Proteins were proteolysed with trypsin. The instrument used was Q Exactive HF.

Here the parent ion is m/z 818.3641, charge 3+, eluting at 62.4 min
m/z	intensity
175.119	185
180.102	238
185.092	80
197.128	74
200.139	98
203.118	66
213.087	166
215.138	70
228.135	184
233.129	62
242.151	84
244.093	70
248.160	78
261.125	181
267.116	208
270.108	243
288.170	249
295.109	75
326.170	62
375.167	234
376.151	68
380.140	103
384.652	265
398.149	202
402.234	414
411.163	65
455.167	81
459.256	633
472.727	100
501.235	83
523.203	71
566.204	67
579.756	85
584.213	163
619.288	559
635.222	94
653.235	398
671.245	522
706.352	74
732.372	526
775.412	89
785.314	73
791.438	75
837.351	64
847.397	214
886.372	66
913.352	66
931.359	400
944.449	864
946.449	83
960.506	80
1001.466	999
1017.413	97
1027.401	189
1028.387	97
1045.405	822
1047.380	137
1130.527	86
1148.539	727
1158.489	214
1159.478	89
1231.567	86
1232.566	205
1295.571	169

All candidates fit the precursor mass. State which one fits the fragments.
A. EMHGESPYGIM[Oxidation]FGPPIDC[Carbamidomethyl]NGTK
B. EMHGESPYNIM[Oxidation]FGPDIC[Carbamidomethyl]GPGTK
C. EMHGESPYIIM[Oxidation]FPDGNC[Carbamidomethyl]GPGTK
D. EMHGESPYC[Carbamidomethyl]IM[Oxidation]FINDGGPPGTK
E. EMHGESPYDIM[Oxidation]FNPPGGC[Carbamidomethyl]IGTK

EMHGESPYNIM[Oxidation]FGPDIC[Carbamidomethyl]GPGTK, labeled B.

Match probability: 0.90
Peak annotations: 185.092 internal SP, 200.139 internal NI-CO, 213.087 internal PD, 228.135 internal NI, 233.129 internal PY-CO, 248.160 y2, 261.125 internal PY, 267.116 internal M[Oxidation]F-CO, 270.108 internal GPD, 295.109 internal M[Oxidation]F, 326.170 internal PDI, 375.167 internal PYN, 380.140 b3-H2O, 384.652 b7++, 398.149 b3, 402.234 y4, 411.163 internal HGES, 455.167 b4, 459.256 y5, 472.727 y9++, 501.235 y10++, 523.203 b9++, 566.204 b5-H2O, 584.213 b5, 619.288 y6, 653.235 b6-H2O, 671.245 b6, 732.372 y7, 847.397 y8, 913.352 b8-H2O, 931.359 b8, 944.449 y9, 1001.466 y10, 1017.413 b18-H2O++, 1027.401 b9-H2O, 1028.387 b9-NH3, 1045.405 b9, 1130.527 y11-H2O, 1148.539 y11, 1158.489 b10, 1295.571 y12